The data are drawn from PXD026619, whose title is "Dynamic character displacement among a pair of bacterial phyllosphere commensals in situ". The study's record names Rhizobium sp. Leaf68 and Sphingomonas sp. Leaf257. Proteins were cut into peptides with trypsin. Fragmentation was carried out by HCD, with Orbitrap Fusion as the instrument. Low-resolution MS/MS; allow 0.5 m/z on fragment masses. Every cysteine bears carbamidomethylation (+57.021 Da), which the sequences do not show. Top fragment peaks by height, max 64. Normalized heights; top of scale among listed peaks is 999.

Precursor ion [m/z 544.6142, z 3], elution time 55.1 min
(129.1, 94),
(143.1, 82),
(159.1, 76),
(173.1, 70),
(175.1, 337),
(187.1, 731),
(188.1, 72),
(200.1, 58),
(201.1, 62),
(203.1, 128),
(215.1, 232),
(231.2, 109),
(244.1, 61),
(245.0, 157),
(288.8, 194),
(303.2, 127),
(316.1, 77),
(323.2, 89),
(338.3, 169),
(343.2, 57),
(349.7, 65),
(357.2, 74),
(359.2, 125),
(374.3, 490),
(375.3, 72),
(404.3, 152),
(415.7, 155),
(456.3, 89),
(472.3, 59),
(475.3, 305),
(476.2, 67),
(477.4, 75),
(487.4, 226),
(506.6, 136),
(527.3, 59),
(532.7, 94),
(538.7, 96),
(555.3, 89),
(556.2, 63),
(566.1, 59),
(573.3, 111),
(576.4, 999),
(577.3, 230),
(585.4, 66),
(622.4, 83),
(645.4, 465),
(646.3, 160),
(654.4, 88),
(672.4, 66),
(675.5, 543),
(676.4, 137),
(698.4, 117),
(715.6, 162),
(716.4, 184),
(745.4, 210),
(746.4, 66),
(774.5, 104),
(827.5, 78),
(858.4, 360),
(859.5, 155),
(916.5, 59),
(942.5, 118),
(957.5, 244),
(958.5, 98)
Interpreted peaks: {"175.1": "y1", "187.1": "a2", "215.1": "b2", "244.1": "y4++", "303.2": "y2", "316.1": "b3", "323.2": "y6++", "357.2": "y3-NH3", "359.2": "y7++", "374.3": "y3", "375.3": "y3 isotope", "487.4": "y4", "527.3": "y5-NH3", "538.7": "parent-H2O+++", "555.3": "b5-H2O", "573.3": "b5 or b11++", "585.4": "y11-H2O++", "645.4": "y6", "646.3": "y6 isotope", "654.4": "b6-H2O", "672.4": "b6", "698.4": "y7-H2O", "716.4": "y7", "827.5": "y8-H2O", "916.5": "b8", "942.5": "y9-H2O"}
Likeliest peptide: TLTEQVDEATGIAQR - firm
Modifications: none
Formula: C67H114N20O27
Theoretical neutral mass: 1630.8162 Da
Precursor error: +2.8 ppm
Bonds covered: 9 of 14
Precursor neutral mass: 1630.821 Da
Residues the ladder does not order: T1-L2, E4-V6, D7-E8, T10-G11